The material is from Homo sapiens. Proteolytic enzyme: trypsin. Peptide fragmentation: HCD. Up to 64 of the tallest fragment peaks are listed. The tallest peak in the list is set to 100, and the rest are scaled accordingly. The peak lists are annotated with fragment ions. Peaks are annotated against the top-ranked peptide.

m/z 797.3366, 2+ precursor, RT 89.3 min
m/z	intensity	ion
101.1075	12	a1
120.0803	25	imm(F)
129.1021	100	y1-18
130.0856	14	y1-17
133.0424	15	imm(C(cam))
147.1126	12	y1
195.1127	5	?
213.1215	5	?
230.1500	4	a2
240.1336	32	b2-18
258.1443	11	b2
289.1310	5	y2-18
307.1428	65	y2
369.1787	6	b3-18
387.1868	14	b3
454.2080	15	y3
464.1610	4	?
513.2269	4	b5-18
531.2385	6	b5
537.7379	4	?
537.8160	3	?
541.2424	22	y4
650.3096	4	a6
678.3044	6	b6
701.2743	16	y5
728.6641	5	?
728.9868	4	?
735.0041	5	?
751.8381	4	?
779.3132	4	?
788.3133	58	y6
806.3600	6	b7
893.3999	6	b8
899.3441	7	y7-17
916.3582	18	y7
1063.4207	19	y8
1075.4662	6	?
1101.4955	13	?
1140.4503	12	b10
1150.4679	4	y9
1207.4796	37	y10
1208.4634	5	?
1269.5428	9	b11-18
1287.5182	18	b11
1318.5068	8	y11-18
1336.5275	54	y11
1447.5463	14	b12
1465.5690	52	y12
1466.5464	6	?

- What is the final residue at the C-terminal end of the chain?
  Lysine, K.

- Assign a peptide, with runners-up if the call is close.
  KEEGSFQSC(cam)SFC(cam)K (confident)

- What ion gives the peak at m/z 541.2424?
  m/z 541.2424 represents y4, namely the last 4 residues (SFCK), charge 1+.

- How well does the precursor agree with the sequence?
  Theory gives m/z 797.3372; the error is then -0.8 ppm.